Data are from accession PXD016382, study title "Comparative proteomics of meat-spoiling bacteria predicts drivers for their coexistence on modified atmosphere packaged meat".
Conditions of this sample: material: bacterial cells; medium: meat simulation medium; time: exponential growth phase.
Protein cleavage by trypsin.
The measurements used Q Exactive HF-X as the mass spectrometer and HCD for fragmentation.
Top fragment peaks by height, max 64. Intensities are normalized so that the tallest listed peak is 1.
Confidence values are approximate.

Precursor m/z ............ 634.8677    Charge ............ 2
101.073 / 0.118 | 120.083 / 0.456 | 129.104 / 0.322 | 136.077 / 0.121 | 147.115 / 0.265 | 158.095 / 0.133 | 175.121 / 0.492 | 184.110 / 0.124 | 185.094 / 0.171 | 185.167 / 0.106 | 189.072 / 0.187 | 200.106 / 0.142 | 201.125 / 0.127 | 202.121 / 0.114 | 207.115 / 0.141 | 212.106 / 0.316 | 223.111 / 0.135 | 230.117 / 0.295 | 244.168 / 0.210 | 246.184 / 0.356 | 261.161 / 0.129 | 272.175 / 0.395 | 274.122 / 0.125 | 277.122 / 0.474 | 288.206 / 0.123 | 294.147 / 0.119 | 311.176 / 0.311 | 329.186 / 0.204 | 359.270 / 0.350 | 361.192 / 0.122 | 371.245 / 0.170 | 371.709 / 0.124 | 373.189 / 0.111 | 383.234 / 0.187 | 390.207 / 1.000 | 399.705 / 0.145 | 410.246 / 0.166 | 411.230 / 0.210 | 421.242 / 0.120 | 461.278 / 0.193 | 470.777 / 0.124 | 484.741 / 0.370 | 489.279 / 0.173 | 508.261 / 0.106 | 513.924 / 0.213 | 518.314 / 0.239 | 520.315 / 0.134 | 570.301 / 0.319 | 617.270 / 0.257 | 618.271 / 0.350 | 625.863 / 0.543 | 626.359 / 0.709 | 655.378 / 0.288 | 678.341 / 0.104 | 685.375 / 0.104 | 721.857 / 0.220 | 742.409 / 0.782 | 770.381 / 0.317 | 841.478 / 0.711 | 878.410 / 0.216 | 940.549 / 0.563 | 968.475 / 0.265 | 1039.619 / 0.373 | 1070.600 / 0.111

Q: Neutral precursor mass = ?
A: 1267.721 Da, the result of (m/z minus 1.00728) times 2.

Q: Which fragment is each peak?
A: 742.409 -> y6, 841.478 -> y7, 626.359 -> precursor-NH3²⁺, 940.549 -> y8, 625.863 -> precursor-H2O²⁺, 175.121 -> y1, 120.083 -> Imm-F, 272.175 -> y2, 1039.619 -> y9, 212.106 -> b2-H2O, 311.176 -> b3-H2O, 230.117 -> b2, 655.378 -> y5, 518.314 -> y4, 411.230 -> b4-NH3, 329.186 -> b3, 371.245 -> y3, 410.246 -> b4-H2O, 520.315 -> y9²⁺, 158.095 -> y1-NH3, 201.125 -> TV internal, 371.709 -> y6²⁺, 470.777 -> y8²⁺, 421.242 -> y7²⁺, 101.073 -> a1, 202.121 -> a2

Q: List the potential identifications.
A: QTVVVSHFVPR (0.99)

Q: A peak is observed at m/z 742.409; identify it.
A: Identity of m/z 742.409: y6 - the last 6 residues (SHFVPR), charge 1+.

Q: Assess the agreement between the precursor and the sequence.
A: By calculation the m/z is 634.8591, which means an error of +13.5 ppm.